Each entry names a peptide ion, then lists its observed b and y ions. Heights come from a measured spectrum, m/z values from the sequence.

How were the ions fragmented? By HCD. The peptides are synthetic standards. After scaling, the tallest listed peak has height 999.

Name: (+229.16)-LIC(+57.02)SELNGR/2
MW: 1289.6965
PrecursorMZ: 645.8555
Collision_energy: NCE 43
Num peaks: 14
175.119 500 y1
232.140 210 y2
343.254 999 b1
346.183 140 y3
456.338 470 b2
459.267 410 y4
588.310 30 y5
616.369 280 b3
703.401 240 b4
832.444 450 b5
835.373 230 y7
945.528 60 b6
948.457 260 y8
1059.571 20 b7

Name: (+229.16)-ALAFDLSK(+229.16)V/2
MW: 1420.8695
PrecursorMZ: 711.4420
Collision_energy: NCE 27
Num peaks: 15
301.207 420 b1
414.291 519 b2
475.344 70 y2
485.328 420 b3
562.376 210 y3
632.397 200 b4
652.903 939 b8++
675.460 839 y4
747.424 999 b5
790.487 200 y5
860.508 120 b6
937.556 300 y6
947.540 50 b7
1008.593 300 y7
1121.677 210 y8

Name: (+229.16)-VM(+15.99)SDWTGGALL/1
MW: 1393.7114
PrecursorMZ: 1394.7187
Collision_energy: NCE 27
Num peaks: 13
329.239 220 b1
476.274 180 b2
531.314 20 y6
563.306 120 b3
678.333 999 b4
717.393 30 y7
864.412 450 b5
965.460 549 b6
1022.481 200 b7
1066.487 60 y10
1079.503 240 b8
1150.540 729 b9
1263.624 879 b10

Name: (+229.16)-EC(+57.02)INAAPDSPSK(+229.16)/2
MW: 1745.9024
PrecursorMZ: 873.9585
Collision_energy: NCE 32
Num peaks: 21
359.213 210 b1
376.276 150 y1
463.308 20 y2
519.243 240 b2
560.361 320 y3
632.328 200 b3
647.393 869 y4
746.370 300 b4
762.419 50 y5
817.408 480 b5
859.472 999 y6
888.445 779 b6
930.509 260 y7
985.497 10 b7
1001.547 190 y8
1100.524 440 b8
1115.589 190 y9
1187.556 100 b9
1228.673 50 y10
1371.641 40 b11
1388.704 80 y11

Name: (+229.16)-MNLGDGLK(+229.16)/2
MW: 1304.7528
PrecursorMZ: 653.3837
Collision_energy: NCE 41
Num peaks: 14
361.211 500 b1
376.276 599 y1
475.254 689 b2
489.360 100 y2
546.381 999 y3
588.338 220 b3
645.359 170 b4
661.408 100 y4
718.430 340 y5
760.386 759 b5
817.408 240 b6
831.514 170 y6
930.492 120 b7
945.557 160 y7

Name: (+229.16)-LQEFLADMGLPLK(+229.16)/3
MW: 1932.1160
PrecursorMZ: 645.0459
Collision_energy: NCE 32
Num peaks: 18
293.710 380 y3++
343.254 20 b1
350.252 20 y4++
376.276 250 y1
471.313 30 b2
489.360 160 y2
586.413 999 y3
600.355 70 b3
699.497 30 y4
747.424 220 b4
756.518 100 y5
860.508 110 b5
931.545 90 b6
1046.572 270 b7
1073.623 30 y8
1177.612 50 b8
1234.634 300 b9
1347.718 50 b10

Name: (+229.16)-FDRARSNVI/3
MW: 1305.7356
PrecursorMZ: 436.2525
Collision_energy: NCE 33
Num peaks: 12
132.102 551 y1
231.170 103 y2
324.687 241 b3++
377.239 69 b1
408.246 999 y7++
438.256 34 b5++
465.759 34 y8++
481.772 103 b6++
492.266 655 b2
538.794 310 b7++
588.328 103 b8++
659.383 172 y6

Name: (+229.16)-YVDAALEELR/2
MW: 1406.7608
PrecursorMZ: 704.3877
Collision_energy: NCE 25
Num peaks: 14
175.119 300 y1
288.203 969 y2
393.234 200 b1
417.246 230 y3
492.302 130 b2
607.329 999 b3
749.403 130 b5
801.446 929 y7
862.487 120 b6
916.473 130 y8
991.530 190 b7
1015.542 140 y9
1120.572 460 b8
1233.656 90 b9

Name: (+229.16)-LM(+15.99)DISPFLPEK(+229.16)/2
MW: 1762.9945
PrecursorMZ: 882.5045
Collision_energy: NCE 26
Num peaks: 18
343.254 220 b1
376.276 330 y1
490.290 80 b2
505.318 10 y2
602.371 999 y3
605.317 519 b3
715.455 120 y4
718.401 260 b4
805.433 320 b5
862.524 20 y5
959.576 340 y6
1046.608 220 y7
1049.554 70 b7
1159.692 230 y8
1162.638 250 b8
1274.719 40 y9
1388.733 50 b10
1421.755 40 y10

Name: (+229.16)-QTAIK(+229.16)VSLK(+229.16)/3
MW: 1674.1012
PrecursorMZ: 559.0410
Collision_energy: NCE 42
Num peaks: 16
358.229 519 b1
376.276 999 y1
459.276 230 b2
489.360 240 y2
500.831 260 b5++
516.863 80 y5++
530.314 400 b3
550.366 160 b6++
573.405 120 y6++
576.392 599 y3
593.882 120 b7++
608.923 140 y7++
643.398 270 b4
650.424 50 b8++
659.447 360 y8++
675.460 320 y4

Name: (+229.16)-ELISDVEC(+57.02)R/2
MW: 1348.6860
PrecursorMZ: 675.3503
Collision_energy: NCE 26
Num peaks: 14
175.119 80 y1
335.150 769 y2
359.213 210 b1
472.297 150 b2
563.261 999 y4
585.381 190 b3
672.413 40 b4
765.320 170 y6
787.440 999 b5
878.404 110 y7
886.508 140 b6
991.488 180 y8
1015.551 689 b7
1175.582 90 b8

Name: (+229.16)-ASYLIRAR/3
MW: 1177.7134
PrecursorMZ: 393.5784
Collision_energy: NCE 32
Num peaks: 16
175.119 450 y1
246.156 160 y2
258.174 60 y4++
301.207 140 b1
314.716 40 y5++
388.239 719 b2
396.248 90 y6++
402.257 70 y3
439.764 220 y7++
467.290 140 b6++
515.341 50 y4
551.303 999 b3
628.425 70 y5
664.387 460 b4
777.471 50 b5
878.521 70 y7

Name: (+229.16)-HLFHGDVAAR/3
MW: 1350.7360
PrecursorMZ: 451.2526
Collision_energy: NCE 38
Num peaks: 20
175.119 450 y1
184.118 50 b1++
240.660 20 b2++
246.156 40 y2
317.193 90 y3
363.188 290 y7++
367.229 999 b1
382.724 50 b4++
411.235 40 b5++
416.262 519 y4
468.748 190 b6++
480.313 799 b2
518.282 30 b7++
531.289 160 y5
588.310 749 y6
589.319 340 b9++
627.382 380 b3
725.369 130 y7
872.437 50 y8
985.521 20 y9